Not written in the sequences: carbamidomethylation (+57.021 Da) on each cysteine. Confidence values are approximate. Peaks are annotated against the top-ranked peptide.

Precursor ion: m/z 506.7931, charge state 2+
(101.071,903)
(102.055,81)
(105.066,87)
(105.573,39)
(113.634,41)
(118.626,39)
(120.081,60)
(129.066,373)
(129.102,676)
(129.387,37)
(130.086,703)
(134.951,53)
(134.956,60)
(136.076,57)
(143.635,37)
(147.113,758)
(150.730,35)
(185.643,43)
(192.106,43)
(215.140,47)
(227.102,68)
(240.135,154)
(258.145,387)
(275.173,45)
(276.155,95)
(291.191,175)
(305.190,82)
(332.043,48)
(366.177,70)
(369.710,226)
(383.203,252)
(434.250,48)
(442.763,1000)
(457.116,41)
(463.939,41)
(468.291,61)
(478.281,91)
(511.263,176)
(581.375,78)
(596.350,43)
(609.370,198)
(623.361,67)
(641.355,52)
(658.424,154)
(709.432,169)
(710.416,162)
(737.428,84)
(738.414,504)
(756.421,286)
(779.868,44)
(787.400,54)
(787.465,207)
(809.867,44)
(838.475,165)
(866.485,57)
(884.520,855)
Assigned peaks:
442.763,y_7^2
101.071,a_2
884.520,y_7
147.113,y_1
130.086,y_1-17
129.102,y_1-18
738.414,int. PERILE
258.145,y_2-18
129.066,b_2
383.203,int. PER
787.465,y_6
609.370,int. PERIL
511.263,b_5
709.432,a_7
658.424,y_5
276.155,y_2
478.281,y_8^2
737.428,b_7
102.055,E immonium
227.102,int. PE
434.250,y_7-17^2
Call: GAPERILEK
Assignment confidence: very high, 99%
Other candidates: none close
Mods: none
Precursor mass error: +0.3 ppm
Share of listed intensity explained: 74%
Backbone bonds with an ion: 7 of 8
From protein: Potassium-transporting ATPase alpha chain 2 (Atp12a, Q9Z1W8)
Observed mass: 1011.572 Da

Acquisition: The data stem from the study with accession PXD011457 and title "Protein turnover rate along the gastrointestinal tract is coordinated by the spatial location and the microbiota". The material is from Mus musculus. The sample: treatment: germ-free. Proteins were proteolysed with trypsin. Fragmented using HCD.